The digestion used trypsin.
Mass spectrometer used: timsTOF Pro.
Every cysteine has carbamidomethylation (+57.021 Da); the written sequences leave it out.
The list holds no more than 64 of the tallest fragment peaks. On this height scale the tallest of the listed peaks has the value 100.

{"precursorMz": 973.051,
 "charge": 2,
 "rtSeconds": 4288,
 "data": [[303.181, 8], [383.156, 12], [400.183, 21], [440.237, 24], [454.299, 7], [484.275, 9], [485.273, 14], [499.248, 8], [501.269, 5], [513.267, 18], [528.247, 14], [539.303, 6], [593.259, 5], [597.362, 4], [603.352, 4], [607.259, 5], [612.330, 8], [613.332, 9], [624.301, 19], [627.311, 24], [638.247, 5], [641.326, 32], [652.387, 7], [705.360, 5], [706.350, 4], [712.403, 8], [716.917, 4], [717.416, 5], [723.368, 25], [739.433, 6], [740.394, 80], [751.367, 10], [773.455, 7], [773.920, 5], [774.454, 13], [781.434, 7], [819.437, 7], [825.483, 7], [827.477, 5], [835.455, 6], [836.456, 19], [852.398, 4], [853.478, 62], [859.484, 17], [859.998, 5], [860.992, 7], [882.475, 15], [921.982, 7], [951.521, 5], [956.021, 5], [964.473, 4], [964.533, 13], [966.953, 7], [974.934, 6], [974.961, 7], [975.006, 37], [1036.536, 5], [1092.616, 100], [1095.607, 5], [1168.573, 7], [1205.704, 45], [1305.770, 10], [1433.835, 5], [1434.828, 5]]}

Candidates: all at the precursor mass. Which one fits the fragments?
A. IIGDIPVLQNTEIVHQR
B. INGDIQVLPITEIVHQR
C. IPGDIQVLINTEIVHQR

(B)
A count of matched b and y ions gives 6 for A, 17 for B and 6 for C.

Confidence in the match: 99%
What each peak is: 1092.616 y9, 740.394 b7, 853.478 b8, 1205.704 y10, 641.326 b6, 723.368 b7-NH3, 440.237 y3, 400.183 b4, 624.301 b6-NH3, 836.456 b8-NH3, 513.267 b5, 859.484 y15²⁺, 882.475 y7, 485.273 a5, 964.533 p-NH3²⁺, 383.156 b4-NH3, 613.332 a6, 712.403 a7, 303.181 y2, 773.455 y13²⁺, 781.434 y6, 825.483 a8, 652.387 y5, 539.303 y4, 717.416 y12²⁺+i, 716.917 y12²⁺, 603.352 y10²⁺